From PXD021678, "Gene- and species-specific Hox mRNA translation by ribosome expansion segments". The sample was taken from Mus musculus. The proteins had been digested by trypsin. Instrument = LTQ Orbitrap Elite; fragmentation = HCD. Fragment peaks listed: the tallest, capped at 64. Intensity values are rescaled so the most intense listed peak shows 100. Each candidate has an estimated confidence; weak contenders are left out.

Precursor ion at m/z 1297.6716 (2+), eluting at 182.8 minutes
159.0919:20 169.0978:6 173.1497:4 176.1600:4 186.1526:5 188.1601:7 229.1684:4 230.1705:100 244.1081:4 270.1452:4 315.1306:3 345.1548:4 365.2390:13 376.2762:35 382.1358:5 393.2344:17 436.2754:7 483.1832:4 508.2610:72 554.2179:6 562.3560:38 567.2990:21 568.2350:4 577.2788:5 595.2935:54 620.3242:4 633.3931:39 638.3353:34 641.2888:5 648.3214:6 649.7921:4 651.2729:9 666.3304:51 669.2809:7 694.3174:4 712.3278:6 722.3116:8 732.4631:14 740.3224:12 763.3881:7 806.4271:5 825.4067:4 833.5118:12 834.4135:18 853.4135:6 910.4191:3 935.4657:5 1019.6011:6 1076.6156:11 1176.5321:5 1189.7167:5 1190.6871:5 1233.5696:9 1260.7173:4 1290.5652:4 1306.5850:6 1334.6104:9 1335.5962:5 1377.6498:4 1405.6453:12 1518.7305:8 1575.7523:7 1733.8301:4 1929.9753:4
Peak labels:
y1: 376.2762
y2: 562.3560
y3: 633.3931
y4: 732.4631
y5: 833.5118
y7: 1076.6156
b1: 393.2344
b2: 508.2610
b3: 595.2935
b4: 666.3304
b5: 763.3881
b6: 834.4135
b7: 935.4657
b10: 1176.5321
b11: 1233.5696
b12: 1334.6104
b13: 1405.6453
b14: 1518.7305
b15: 1575.7523
b3-H2O: 577.2788
b4-H2O: 648.3214
a1: 365.2390
a3: 567.2990
a4: 638.3353
a6: 806.4271
a13: 1377.6498
int(AP): 169.0978
int(GW): 244.1081
int(PAT): 270.1452
int(GWT): 345.1548
immonium W: 159.0919
intact tag: 230.1705
Suggested sequence: [+229.1629]-YDSAPATD[-18.0106]GSGTALGWTVAWK[+229.1629]
P(correct): 60%
Could also be: [+229.1629]-YDSAPATDGS[-18.0106]GTALGWTVAWK[+229.1629] (prob. 20%); [+229.1629]-YDSAPATDGSGT[-18.0106]ALGWTVAWK[+229.1629] (prob. 5%)
Species: Streptomyces avidinii
Precursor neutral mass: 2593.329 Da